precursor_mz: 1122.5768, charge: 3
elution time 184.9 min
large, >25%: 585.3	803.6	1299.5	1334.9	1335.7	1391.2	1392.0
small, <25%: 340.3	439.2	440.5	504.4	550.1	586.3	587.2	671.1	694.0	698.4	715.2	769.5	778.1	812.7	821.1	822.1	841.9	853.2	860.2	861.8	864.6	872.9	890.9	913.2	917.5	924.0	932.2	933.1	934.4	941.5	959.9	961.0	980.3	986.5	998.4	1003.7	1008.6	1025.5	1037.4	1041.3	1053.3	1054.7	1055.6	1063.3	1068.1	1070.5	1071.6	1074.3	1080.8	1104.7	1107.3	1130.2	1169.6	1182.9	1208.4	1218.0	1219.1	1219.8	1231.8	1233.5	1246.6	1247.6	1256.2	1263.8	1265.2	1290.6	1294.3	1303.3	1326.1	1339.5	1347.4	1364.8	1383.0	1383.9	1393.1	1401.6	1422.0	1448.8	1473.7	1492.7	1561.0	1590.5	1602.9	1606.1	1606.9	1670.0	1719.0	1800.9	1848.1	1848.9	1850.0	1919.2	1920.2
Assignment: [TMT6plex]-GTAQQPEIYFQLLEASNNEYAALPEIVQ (confidence 99%)
Molecular formula: C149[13C]4H234N35[15N]O49; Monoisotopic mass: 3364.7030 Da; Error: +1.7 ppm; Intensity explained: 40%; Bonds covered: 15 of 27; Neutral mass: 3364.709 Da; Cleavage: one end was not made by the enzyme; Residues the ladder does not order: G1-Q5, P6-E7, Y9-F10, S16-N17, N18-Y20, P24-I26, V27-Q28
Labelled peaks: {"y5": 585.3, "b22(2+)": 1334.9, "b21(2+)": 1299.5, "b12(2+)": 803.6, "b23(2+)": 1391.2, "b20(2+)": 1263.8, "y6": 698.4, "b8": 1054.7, "b15(2+)": 959.9, "y5 isotope": 586.3, "b21-H2O(2+) or b21-NH3(2+)": 1290.6, "b14": 1848.1, "y9-NH3": 986.5, "b13(2+)": 860.2, "b15": 1919.2, "b5": 715.2, "b10": 1364.8, "b15 isotope": 1920.2, "b11": 1492.7, "b26(2+)": 1561.0, "b8 isotope": 1055.6, "b13": 1719.0, "y7": 769.5, "y11": 1246.6, "b7": 941.5, "b14 isotope": 1848.9, "b12": 1606.1}

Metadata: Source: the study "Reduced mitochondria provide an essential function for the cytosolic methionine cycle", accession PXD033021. The sample material stems from Paratrimastix pyriformis. Recorded for this sample: material: cells; tmt channels: differential centrifugation subcellular fractions (LOPIT). The digesting enzyme was trypsin. Peptides were fragmented with CID and the spectra were recorded on Orbitrap Fusion. Fragment m/z values are accurate only to about 0.5.